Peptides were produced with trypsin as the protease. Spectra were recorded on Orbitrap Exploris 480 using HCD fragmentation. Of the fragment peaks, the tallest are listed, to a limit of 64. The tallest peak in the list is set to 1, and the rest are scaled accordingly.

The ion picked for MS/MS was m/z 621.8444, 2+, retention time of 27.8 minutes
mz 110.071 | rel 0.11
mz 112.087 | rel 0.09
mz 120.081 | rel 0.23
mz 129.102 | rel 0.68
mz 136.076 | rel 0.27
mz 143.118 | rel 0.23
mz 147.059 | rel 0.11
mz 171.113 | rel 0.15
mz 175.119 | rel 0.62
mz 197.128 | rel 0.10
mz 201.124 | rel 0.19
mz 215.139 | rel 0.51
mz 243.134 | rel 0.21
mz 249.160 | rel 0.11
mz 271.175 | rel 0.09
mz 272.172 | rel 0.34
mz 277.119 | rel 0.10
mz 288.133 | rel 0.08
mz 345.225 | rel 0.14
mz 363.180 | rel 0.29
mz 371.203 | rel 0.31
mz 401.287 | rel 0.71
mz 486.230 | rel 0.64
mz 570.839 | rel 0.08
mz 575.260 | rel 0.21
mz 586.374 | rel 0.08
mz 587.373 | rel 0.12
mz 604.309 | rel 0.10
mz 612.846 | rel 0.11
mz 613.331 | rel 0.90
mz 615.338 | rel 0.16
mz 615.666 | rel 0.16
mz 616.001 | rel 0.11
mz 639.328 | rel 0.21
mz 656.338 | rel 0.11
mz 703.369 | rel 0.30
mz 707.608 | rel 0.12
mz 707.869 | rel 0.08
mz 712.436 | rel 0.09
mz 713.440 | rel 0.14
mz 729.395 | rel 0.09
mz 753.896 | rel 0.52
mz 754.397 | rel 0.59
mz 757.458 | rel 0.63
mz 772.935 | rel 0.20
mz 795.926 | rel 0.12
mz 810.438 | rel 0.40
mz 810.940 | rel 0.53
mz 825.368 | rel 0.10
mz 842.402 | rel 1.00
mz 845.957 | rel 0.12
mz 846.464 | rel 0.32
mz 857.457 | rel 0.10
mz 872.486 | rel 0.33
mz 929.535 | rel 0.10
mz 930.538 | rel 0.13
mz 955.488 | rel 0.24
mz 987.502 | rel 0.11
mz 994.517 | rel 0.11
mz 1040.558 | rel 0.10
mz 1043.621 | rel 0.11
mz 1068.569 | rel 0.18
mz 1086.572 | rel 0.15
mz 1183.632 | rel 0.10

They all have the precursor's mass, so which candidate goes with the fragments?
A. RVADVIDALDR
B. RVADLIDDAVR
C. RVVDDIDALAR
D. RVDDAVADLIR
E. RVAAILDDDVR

D = RVDDAVADLIR.

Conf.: very strong, 99%
Explained peaks: 112.087: imm. R-NH3, 175.119: y1, 271.175: y2-NH3, 371.203: b3, 401.287: y3, 486.230: b4, 612.846: precursor-H2O++, 613.331: precursor-NH3++, 656.338: b6, 757.458: y7, 825.368: b8-NH3, 842.402: b8, 872.486: y8, 955.488: b9, 987.502: y9, 1068.569: b10, 1086.572: y10